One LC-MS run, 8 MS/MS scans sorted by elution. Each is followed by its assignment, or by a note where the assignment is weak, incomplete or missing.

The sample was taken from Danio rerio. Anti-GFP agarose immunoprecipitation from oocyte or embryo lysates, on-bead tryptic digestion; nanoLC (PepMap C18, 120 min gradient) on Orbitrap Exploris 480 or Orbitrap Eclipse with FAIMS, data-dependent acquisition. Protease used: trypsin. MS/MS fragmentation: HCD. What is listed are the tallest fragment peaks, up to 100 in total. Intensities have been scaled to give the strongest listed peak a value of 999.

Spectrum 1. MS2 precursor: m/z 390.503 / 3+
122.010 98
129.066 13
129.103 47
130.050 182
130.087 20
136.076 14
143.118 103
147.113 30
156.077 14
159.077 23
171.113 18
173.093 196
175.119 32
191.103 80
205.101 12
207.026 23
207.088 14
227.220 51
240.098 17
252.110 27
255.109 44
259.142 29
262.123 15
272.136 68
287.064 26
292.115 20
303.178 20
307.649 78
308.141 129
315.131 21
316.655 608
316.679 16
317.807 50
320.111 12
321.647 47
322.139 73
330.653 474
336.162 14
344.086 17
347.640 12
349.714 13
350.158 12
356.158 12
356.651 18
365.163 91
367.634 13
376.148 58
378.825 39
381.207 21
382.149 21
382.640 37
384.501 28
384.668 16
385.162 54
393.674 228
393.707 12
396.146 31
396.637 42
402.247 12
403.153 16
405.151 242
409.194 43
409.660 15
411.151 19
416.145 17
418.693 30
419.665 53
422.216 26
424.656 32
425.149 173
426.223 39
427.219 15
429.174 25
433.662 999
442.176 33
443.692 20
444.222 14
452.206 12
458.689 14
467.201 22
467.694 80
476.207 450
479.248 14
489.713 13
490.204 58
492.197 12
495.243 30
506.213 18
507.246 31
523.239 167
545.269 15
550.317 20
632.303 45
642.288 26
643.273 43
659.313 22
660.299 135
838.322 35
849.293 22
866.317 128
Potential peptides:
  DRHNHC[+45.9877]GIAT (90%)
Fragment ions: 143.118 = int(GI-28), 171.113 = int(GI), 173.093 = y2-18, 191.103 = y2, 205.101 = b3^2, 207.026 = int(C[+45.9877]G), 252.110 = int(HN), 255.109 = b2-17, 262.123 = b4^2, 272.136 = b2, 287.064 = int(HC[+45.9877]), 315.131 = y6-18^2, 320.111 = int(C[+45.9877]GI), 321.647 = b5-18^2, 322.139 = b5-17^2, 330.653 = b5^2, 344.086 = int(HC[+45.9877]G), 384.501 = prec-18^3, 396.146 = b6-18^2, 396.637 = b6-17^2, 405.151 = b6^2, 409.194 = b3, 424.656 = b7-18^2, 425.149 = b7-17^2, 433.662 = b7^2, 490.204 = b8^2, 492.197 = y5-18, 495.243 = a4, 506.213 = b4-17, 523.239 = b4, 545.269 = int(RHNH), 632.303 = a5, 642.288 = b5-18, 643.273 = b5-17, 660.299 = b5, 838.322 = a7, 849.293 = b7-17, 866.317 = b7

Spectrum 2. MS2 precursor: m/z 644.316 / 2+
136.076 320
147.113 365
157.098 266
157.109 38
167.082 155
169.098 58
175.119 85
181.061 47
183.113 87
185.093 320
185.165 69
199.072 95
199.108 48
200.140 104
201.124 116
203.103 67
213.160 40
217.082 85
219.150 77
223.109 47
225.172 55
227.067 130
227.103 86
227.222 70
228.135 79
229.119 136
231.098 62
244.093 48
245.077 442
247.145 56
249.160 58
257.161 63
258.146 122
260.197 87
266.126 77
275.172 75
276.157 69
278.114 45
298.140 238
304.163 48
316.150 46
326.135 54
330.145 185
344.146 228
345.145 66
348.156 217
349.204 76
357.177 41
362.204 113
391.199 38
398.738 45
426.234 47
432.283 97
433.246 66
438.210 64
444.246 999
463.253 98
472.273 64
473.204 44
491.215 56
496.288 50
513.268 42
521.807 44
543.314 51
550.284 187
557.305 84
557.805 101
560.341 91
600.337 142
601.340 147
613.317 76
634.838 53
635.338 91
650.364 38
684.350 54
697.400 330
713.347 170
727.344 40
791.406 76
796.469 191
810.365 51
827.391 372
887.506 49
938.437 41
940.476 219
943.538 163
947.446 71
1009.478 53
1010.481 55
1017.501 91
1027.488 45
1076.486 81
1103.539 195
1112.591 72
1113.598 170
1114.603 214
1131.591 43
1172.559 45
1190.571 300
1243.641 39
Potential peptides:
  PSYINYSTSQK (99%)
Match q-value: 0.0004
Fragment ions: 136.076 = imm. Y, 147.113 = y1, 157.098 = a2, 167.082 = b2-18, 185.093 = b2, 257.161 = y2-18, 258.146 = y2-17, 275.172 = y2, 330.145 = b3-18, 348.156 = b3, 357.177 = y6^2, 362.204 = y3, 391.199 = int(YIN), 463.253 = y4, 550.284 = y5, 713.347 = y6, 810.365 = y7-17, 827.391 = y7, 940.476 = y8, 1103.539 = y9, 1172.559 = y10-18, 1190.571 = y10

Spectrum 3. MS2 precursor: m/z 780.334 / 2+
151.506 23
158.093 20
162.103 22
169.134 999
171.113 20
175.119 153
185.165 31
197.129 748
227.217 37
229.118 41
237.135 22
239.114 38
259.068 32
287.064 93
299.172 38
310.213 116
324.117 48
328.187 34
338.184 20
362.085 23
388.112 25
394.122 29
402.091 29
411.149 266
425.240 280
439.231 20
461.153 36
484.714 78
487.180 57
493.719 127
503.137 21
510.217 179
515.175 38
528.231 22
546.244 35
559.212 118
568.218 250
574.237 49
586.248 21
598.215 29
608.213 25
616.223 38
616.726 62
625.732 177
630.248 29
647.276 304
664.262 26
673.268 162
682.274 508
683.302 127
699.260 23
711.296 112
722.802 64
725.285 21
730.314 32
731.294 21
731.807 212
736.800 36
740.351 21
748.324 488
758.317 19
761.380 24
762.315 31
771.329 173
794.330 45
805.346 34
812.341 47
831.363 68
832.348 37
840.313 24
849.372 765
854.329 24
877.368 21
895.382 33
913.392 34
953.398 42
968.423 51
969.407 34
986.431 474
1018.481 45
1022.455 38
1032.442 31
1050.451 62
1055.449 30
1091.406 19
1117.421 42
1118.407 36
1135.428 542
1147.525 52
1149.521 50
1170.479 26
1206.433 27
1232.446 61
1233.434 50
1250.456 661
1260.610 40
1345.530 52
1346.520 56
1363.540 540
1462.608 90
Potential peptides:
  PVLDC[+45.9877]HTTHVSC[+45.9877]R (90%)
Fragment ions: 158.093 = y1-17, 169.134 = a2, 175.119 = y1, 197.129 = b2, 229.118 = int(LD), 237.135 = int(HV), 239.114 = int(HT), 259.068 = int(C[+45.9877]H-28), 287.064 = int(C[+45.9877]H), 310.213 = b3, 324.117 = y2, 328.187 = int(VLD), 338.184 = int(THV), 388.112 = int(C[+45.9877]HT), 394.122 = y3-17, 402.091 = int(DC[+45.9877]H), 411.149 = y3, 425.240 = b4, 439.231 = int(TTHV), 484.714 = y8-18^2, 493.719 = y8^2, 503.137 = int(DC[+45.9877]HT), 510.217 = y4, 515.175 = int(LDC[+45.9877]H), 546.244 = a5, 559.212 = y9-18^2, 568.218 = y9^2, 574.237 = b5, 616.726 = y10-18^2, 625.732 = y10^2, 630.248 = y5-17, 647.276 = y5, 673.268 = y11-18^2, 682.274 = y11^2, 683.302 = a6, 711.296 = b6, 722.802 = y12-18^2, 730.314 = y6-18, 731.294 = y6-17, 731.807 = y12^2, 748.324 = y6, 771.329 = prec-18^2, 794.330 = b7-18, 812.341 = b7, 831.363 = y7-18, 832.348 = y7-17, 849.372 = y7, 895.382 = b8-18, 913.392 = b8, 968.423 = y8-18, 969.407 = y8-17, 986.431 = y8, 1022.455 = a9, 1032.442 = b9-18, 1050.451 = b9, 1117.421 = y9-18, 1118.407 = y9-17, 1135.428 = y9, 1149.521 = b10, 1232.446 = y10-18, 1233.434 = y10-17, 1250.456 = y10, 1345.530 = y11-18, 1346.520 = y11-17, 1363.540 = y11, 1462.608 = y12

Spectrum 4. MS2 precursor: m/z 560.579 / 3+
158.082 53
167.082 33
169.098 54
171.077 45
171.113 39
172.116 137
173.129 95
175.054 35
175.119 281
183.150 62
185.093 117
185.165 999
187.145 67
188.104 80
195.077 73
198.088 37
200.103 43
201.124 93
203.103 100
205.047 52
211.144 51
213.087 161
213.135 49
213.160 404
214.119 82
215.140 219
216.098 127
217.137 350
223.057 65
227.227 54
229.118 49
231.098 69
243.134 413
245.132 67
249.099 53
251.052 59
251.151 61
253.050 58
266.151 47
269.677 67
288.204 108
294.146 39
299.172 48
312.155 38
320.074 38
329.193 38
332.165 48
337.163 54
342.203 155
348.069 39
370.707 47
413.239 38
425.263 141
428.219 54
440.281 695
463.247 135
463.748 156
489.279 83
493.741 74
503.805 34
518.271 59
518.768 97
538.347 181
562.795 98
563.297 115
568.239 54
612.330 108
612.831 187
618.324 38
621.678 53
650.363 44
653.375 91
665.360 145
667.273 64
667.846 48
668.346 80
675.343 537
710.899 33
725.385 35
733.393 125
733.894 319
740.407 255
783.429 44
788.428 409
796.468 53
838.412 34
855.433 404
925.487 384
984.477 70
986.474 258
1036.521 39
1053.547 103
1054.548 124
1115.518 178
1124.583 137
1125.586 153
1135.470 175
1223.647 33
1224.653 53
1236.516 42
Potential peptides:
  ETVNTC[+45.9877]MDSDLHLR (90%)
Fragment ions: 175.119 = y1, 203.103 = a2, 213.087 = b2-18, 213.135 = y3^2, 231.098 = b2, 269.677 = y4^2, 288.204 = y2, 312.155 = b3-18, 370.707 = y6^2, 425.263 = y3, 428.219 = y7^2, 493.741 = y8^2, 538.347 = y4, 568.239 = y9^2, 653.375 = y5, 667.273 = y11-17^2, 740.407 = y6, 838.412 = y7-17, 855.433 = y7, 986.474 = y8, 1135.470 = y9, 1236.516 = y10

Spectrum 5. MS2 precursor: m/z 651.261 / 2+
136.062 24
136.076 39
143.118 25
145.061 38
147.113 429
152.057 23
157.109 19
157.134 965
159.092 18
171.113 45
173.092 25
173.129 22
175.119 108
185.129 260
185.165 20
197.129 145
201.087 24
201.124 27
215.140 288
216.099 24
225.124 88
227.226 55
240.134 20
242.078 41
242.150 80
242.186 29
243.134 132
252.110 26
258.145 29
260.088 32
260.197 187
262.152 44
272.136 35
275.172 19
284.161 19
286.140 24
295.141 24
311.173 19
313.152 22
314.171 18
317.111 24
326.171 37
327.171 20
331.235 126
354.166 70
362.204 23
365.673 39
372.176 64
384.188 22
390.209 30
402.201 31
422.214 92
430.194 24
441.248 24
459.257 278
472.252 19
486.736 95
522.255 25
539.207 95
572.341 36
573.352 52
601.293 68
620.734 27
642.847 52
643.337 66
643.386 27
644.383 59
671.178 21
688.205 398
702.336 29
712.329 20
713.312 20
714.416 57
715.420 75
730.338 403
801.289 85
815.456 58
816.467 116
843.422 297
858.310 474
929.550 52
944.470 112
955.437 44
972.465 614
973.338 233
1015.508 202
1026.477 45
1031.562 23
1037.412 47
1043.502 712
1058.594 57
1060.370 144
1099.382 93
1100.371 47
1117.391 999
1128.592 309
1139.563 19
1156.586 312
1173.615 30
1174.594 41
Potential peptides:
  AIGSDGLC[+45.9877]C[+45.9877]QSR (90%)
Fragment ions: 157.109 = y1-18, 157.134 = a2, 175.119 = y1, 185.129 = b2, 240.134 = int(IGS-18), 242.078 = int(GSD-18), 242.150 = b3, 258.145 = int(IGS), 260.088 = int(GSD), 262.152 = y2, 286.140 = int(DGL), 311.173 = b4-18, 317.111 = int(GSDG), 390.209 = y3, 539.207 = y4, 671.178 = y5-17, 688.205 = y5, 801.289 = y6, 858.310 = y7, 973.338 = y8, 1060.370 = y9, 1099.382 = y10-18, 1100.371 = y10-17, 1117.391 = y10

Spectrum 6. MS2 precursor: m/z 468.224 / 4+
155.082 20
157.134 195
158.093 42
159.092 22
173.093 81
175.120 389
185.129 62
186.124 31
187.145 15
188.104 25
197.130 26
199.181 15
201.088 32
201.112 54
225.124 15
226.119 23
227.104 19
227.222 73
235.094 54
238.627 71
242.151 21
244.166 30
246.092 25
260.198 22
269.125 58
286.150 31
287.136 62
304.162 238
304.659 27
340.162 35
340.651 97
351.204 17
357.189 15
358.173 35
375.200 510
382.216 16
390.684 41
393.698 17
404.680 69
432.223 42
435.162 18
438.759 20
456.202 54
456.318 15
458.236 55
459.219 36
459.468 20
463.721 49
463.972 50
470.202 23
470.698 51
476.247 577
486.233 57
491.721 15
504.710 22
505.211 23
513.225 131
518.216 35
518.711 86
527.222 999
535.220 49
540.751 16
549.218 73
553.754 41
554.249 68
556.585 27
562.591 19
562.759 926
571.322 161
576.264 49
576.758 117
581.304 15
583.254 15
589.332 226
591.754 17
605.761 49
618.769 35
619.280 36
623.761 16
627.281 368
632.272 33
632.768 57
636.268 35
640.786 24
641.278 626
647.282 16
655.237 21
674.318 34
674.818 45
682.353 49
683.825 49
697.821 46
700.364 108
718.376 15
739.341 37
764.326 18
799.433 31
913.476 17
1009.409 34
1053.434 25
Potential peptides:
  ALLQTDQMNVELTAER + a calcium ion in place of two protons (+37.947 Da) (site open) (90%)
Fragment ions: 157.134 = a2, 158.093 = y1-17, 175.120 = y1, 185.129 = b2, 188.104 = y3^2, 238.627 = y4^2, 286.150 = y2-18, 287.136 = y2-17, 304.162 = y2, 357.189 = y3-18, 358.173 = y3-17, 375.200 = y3, 458.236 = y4-18, 459.219 = y4-17, 463.721 = prec-18^4, 463.972 = prec-17^4, 476.247 = y4, 571.322 = y5-18, 589.332 = y5, 700.364 = y6-18, 718.376 = y6, 799.433 = y7-18, 913.476 = y8-18, 1053.434 = b9

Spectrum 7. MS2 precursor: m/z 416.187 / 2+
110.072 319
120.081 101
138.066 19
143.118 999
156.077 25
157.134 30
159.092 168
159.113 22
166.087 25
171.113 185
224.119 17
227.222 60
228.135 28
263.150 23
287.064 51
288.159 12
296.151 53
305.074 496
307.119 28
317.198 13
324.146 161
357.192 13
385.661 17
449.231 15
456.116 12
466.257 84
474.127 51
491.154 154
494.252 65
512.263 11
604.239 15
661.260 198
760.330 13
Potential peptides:
  AVGIWHC[+45.9877] (90%)
Fragment ions: 110.072 = imm. H, 143.118 = a2, 159.092 = imm. W, 171.113 = b2, 228.135 = b3, 287.064 = y2-18, 296.151 = int(WH-28), 305.074 = y2, 324.146 = int(WH), 357.192 = int(GIW), 491.154 = y3, 494.252 = int(GIWH), 604.239 = y4, 661.260 = y5, 760.330 = y6

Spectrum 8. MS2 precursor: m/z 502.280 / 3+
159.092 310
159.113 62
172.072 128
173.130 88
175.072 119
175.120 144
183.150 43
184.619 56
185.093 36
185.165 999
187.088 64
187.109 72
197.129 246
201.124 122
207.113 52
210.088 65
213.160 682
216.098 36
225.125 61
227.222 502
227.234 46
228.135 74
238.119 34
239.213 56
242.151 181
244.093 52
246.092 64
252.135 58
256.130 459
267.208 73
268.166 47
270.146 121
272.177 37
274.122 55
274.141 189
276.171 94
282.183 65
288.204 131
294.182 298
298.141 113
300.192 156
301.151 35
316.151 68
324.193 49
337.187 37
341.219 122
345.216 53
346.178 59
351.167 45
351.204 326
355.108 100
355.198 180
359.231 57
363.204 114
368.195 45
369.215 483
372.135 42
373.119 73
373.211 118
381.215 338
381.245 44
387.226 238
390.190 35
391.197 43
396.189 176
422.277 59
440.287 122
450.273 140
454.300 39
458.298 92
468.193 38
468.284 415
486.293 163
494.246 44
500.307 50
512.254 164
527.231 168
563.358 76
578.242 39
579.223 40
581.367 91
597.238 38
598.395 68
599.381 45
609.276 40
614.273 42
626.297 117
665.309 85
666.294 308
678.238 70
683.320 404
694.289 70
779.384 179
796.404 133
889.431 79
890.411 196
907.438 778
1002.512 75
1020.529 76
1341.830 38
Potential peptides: no confident match